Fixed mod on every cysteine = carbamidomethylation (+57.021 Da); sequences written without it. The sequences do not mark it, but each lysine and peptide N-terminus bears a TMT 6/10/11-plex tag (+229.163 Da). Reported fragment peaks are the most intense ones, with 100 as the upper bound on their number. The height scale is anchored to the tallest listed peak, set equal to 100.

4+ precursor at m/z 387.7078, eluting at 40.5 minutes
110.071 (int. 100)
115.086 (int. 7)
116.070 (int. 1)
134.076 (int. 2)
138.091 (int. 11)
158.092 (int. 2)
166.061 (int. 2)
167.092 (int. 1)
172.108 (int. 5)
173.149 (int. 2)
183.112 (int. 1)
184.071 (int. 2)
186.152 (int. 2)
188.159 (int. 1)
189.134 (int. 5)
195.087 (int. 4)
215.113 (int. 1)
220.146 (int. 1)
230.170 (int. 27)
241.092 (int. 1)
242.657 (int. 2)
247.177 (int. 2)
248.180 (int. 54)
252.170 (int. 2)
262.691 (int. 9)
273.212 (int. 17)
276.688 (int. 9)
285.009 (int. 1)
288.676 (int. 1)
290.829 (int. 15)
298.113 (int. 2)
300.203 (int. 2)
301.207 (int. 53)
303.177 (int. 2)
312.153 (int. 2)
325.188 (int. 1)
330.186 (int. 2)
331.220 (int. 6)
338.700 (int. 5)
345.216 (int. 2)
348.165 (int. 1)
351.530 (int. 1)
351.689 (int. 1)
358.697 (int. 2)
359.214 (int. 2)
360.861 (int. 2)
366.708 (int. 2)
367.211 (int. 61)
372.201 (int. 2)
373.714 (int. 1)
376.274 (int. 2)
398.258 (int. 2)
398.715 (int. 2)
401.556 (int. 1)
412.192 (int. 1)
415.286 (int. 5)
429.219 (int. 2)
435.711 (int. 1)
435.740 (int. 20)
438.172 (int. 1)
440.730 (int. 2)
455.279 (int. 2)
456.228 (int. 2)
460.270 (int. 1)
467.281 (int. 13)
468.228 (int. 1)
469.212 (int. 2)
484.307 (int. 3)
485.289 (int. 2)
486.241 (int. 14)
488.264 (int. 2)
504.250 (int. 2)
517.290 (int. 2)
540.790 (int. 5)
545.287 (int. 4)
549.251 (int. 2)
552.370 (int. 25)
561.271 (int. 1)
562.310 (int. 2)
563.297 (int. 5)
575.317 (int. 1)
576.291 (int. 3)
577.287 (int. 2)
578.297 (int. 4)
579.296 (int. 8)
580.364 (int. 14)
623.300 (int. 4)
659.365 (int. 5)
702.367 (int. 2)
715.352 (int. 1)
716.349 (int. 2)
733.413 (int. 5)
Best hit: APT(+79.97)VHEMPK (confidence 75%)
Measured neutral mass: 1546.802 Da
Ion assignments: 110.071 = immonium H, 230.170 = tag ion, 273.212 = a1, 290.829 = y5^3, 301.207 = b1, 358.697 = y4-NH3^2, 359.214 = b5-H3PO4^2, 367.211 = y4^2, 376.274 = y1, 398.258 = b2, 435.740 = y5^2, 575.317 = y8-H3PO4^2, 580.364 = b4-H3PO4, 733.413 = y4

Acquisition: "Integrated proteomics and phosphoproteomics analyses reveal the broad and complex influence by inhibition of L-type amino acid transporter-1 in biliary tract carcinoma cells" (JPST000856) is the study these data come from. The sample is from Homo sapiens. Recorded for this sample: strain: HuCCT1; material: biliary tract cancer cells; extract: IMAC phosphopeptide enrichment. Protease for the digest: trypsin. The data come from Q Exactive.